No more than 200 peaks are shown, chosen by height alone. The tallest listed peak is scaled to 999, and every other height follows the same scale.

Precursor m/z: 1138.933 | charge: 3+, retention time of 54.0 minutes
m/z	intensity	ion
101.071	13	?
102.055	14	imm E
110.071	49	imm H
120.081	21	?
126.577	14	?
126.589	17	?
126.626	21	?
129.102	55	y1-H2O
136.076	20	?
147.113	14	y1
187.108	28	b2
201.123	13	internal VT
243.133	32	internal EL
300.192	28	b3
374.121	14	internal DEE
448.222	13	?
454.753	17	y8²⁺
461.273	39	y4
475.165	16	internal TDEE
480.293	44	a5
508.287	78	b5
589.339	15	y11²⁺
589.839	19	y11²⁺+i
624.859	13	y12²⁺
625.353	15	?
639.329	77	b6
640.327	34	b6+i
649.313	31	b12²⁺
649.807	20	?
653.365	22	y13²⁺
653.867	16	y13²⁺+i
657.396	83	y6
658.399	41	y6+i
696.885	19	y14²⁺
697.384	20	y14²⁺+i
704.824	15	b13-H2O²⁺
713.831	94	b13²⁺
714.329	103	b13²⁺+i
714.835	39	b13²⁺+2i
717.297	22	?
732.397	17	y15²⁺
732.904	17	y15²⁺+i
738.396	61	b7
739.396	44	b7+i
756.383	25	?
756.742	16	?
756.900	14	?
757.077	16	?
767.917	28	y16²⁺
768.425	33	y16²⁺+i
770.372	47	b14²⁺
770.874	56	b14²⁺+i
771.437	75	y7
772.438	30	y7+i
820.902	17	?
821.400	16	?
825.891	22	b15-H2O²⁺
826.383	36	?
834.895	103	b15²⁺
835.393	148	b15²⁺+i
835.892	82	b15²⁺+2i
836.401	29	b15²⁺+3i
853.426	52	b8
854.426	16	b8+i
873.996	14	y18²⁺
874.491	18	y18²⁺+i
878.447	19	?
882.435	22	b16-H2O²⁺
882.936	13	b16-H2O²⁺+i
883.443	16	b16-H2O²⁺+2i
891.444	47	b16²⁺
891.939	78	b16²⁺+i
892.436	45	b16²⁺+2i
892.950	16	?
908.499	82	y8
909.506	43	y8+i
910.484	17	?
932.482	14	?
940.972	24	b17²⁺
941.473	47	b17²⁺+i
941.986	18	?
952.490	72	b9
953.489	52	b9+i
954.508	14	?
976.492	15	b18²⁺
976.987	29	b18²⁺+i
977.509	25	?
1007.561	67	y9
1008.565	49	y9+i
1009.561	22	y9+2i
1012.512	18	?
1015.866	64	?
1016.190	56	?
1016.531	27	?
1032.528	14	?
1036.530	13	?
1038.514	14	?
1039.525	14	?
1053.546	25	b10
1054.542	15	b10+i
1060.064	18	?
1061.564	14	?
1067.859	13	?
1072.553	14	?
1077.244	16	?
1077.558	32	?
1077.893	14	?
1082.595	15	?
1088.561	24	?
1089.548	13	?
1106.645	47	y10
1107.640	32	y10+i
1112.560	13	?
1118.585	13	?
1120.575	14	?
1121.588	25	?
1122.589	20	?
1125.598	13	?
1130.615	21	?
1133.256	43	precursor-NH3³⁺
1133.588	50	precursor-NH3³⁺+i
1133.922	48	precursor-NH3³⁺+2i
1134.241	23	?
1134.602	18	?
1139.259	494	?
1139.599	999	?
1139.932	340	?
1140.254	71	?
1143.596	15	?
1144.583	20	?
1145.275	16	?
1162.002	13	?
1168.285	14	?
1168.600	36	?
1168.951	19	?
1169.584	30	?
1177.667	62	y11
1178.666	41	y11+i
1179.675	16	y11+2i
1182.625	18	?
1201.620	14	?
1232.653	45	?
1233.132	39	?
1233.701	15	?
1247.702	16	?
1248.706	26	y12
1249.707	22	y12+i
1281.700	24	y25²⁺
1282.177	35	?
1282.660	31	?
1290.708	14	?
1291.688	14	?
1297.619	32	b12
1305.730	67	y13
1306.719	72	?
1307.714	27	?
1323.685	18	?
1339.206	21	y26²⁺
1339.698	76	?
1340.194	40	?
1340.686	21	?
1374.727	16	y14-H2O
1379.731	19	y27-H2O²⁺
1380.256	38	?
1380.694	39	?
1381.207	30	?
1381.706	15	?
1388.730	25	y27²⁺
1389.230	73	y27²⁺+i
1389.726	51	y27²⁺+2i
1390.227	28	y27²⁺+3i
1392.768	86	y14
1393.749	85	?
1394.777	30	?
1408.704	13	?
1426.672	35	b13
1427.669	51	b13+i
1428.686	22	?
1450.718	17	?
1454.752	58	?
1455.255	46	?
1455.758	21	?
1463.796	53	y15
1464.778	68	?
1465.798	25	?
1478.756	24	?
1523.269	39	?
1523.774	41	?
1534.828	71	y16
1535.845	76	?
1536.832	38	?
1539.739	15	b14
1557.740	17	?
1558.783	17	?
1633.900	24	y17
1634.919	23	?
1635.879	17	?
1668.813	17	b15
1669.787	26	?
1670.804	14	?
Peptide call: SVLAHMVDVTDEELELVAASGAAVVHNPVSNLK
Estimated confidence: 90%
Alternatives: none in contention
Molecular formula: C148H244N40O50S
Share of listed intensity explained: 47%
Cleavages seen: 26 of 32
Protein: Amidohydrolase (Amuc_1688, B2UM62)
Measured neutral mass: 3413.777 Da
Residues whose order the peaks leave open: S1-V2, A4-H5, D11-E12, P28-V29, S30-L32

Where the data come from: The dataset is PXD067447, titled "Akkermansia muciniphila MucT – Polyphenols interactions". The sample was sourced from Akkermansia muciniphila ATCC BAA-835. Sample conditions: strain: MucT (ATCC BAA-835); material: cells; medium: basal medium; treatment: vehicle control; time: 21 h. Enzyme: trypsin. Fragmentation: HCD; instrument: Orbitrap Exploris 480.